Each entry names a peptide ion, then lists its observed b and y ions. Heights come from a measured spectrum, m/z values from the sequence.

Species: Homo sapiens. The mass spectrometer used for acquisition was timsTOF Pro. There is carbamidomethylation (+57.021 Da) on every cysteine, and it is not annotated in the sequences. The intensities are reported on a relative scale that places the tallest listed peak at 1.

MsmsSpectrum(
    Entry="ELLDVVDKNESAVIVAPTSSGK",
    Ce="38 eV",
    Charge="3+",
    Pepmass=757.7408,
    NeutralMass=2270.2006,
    MZ=[1412.727, 1313.658, 1242.621, 1155.589, 1029.594, 1015.044, 958.557, 958.502, 912.504, 900.989, 859.488, 851.455, 801.920, 784.409, 746.404, 744.407, 706.867, 669.382, 647.336, 621.814, 578.298, 576.299, 570.313, 479.246, 430.248, 378.198, 356.218, 291.166],
    abundance=[0.39, 0.26, 0.47, 0.36, 0.67, 0.53, 0.25, 0.32, 0.21, 0.27, 0.79, 0.34, 0.35, 0.34, 0.75, 0.53, 0.55, 0.32, 0.52, 0.67, 0.45, 1.00, 0.48, 0.46, 0.63, 0.36, 0.27, 0.56],
    label=["b13", "b12", "b11", "b10", "y11", "y20²⁺", "y10", "y19²⁺", "b8", "y18²⁺", "y9", "y17²⁺", "y16²⁺", "b7", "y8", "y15²⁺", "b13²⁺", "b6", "y7", "b11²⁺", "b10²⁺", "y6", "b5", "y5", "y9²⁺", "y4", "b3", "y3"]
)

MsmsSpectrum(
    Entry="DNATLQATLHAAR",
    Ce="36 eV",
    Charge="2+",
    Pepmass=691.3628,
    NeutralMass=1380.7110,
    MZ=[1081.611, 980.564, 867.480, 739.421, 668.384, 643.305, 567.336, 515.246, 454.252, 317.193, 301.114],
    abundance=[0.19, 0.39, 1.00, 0.68, 0.47, 0.42, 0.20, 0.50, 0.35, 0.69, 0.69],
    label=["y10", "y9", "y8", "y7", "y6", "b6", "y5", "b5", "y4", "y3", "b3"]
)

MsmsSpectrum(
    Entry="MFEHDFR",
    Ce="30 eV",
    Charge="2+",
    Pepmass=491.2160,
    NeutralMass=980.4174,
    MZ=[850.384, 703.316, 574.273, 545.218, 322.187],
    abundance=[0.40, 0.75, 0.90, 1.00, 0.44],
    label=["y6", "y5", "y4", "b4", "y2"]
)

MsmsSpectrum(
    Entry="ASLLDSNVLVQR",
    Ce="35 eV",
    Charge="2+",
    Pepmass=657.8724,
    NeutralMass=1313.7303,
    MZ=[1156.668, 1043.584, 930.500, 815.473, 728.441, 701.346, 614.398, 515.330, 500.271, 402.246, 385.245, 303.178],
    abundance=[0.14, 0.47, 0.67, 1.00, 0.54, 0.43, 0.49, 0.49, 0.51, 0.57, 0.55, 0.84],
    label=["y10", "y9", "y8", "y7", "y6", "b7", "y5", "y4", "b5", "y3", "b4", "y2"]
)

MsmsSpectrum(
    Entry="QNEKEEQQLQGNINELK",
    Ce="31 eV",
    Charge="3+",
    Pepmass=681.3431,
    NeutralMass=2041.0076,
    MZ=[1028.573, 1014.449, 915.489, 900.460, 886.390, 787.431, 758.332, 730.409, 629.289, 628.299, 616.366, 578.820, 564.270, 507.728, 503.282, 443.699, 389.239],
    abundance=[0.46, 0.08, 0.83, 0.32, 0.45, 0.55, 0.22, 0.37, 0.33, 0.55, 0.32, 0.79, 0.75, 0.58, 0.59, 1.00, 0.29],
    label=["y9", "b8", "y8", "y15²⁺", "b7", "y7", "b6", "y6", "b5", "b10²⁺", "y5", "y10²⁺", "b9²⁺", "b8²⁺", "y4", "b7²⁺", "y3"]
)